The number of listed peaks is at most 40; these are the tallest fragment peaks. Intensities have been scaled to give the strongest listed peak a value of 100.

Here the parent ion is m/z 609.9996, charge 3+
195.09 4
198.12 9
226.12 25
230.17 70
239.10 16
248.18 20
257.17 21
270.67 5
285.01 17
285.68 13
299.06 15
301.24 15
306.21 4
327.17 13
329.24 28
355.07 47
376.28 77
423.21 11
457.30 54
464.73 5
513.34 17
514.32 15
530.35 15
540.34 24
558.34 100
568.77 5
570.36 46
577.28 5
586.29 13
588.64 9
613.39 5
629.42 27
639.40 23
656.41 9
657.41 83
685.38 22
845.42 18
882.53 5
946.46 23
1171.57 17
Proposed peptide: (tmt)-VQTVPQTC(cam)DGHK(tmt) (99%)
Mods: a TMT 6/10/11-plex tag on the N-terminus, carbamidomethylation on C8 and a TMT 6/10/11-plex tag on K12 | Formula: C72[13C]8H132N20[15N]2O24S | Theoretical neutral mass: 1826.9715 Da | Precursor error: +3.0 ppm | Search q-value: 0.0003 | From protein: Pregnancy zone protein (PZP, P20742) | Residues: 1351-1362 | Order not fixed by the main ion series: P5-Q6
Matched peaks: int GH (195.09), int PQ-CO (198.12), int PQ (226.12), cleaved tag (230.17), y2(2+) (257.17), y3(2+) (285.68), a1 (301.24), int PQT (327.17), b1 (329.24), y1 (376.28), y5(2+) (423.21), b2 (457.30), y6-H2O(2+) (464.73), y2 (513.34), a3 (530.35), b3-H2O (540.34), b3 (558.34), y3 (570.36), y8-H2O(2+) (577.28), y8(2+) (586.29), a4 (629.42), b4-H2O (639.40), b4 (657.41), y4 (685.38), y5 (845.42), b6 (882.53), y6 (946.46), y8 (1171.57)

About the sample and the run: The sample analysed here came from Homo sapiens. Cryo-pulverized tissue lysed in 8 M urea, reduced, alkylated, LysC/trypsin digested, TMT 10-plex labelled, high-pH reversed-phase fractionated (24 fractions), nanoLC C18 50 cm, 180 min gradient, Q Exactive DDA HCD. Conditions of this sample: material: lung tissue; clinical group: never-smoker lung adenocarcinoma without EGFR or ALK alteration; extract: tryptic peptides, high-pH reversed-phase fraction, global proteome; fraction: 12. Enzyme used for proteolysis: trypsin. Instrument and fragmentation method: Q Exactive, HCD.